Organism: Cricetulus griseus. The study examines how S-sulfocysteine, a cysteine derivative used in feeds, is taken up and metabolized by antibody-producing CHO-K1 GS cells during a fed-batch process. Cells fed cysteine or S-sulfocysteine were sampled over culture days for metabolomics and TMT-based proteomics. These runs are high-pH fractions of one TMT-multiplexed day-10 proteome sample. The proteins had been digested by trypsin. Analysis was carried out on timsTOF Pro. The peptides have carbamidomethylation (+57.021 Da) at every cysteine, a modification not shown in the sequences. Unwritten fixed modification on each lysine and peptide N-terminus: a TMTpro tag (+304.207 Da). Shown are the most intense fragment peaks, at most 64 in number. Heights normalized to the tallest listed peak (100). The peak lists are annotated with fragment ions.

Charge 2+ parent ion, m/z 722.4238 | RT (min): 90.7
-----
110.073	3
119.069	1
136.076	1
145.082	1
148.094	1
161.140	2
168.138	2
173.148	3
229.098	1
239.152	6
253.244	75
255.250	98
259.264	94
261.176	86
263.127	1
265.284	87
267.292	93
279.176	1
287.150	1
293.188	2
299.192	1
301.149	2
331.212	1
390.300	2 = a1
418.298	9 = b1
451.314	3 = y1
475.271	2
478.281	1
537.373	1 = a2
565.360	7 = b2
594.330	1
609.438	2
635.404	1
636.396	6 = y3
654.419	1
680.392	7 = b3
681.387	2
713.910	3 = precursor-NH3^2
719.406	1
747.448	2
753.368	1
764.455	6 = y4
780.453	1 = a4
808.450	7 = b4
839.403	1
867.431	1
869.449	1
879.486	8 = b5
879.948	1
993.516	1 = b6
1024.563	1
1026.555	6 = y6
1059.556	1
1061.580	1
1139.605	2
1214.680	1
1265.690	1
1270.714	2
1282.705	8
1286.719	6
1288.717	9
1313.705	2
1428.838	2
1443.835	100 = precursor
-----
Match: LFDQANK (0.90)
Chemical formula: C53[13C]14H108N12[15N]4O18
Monoisotopic mass: 1442.8379 Da
Precursor error: -3.3 ppm
Explained intensity: 21%
Backbone bonds with an ion: 6 of 6
Measured neutral mass: 1442.833 Da
Stretches of unproven order: none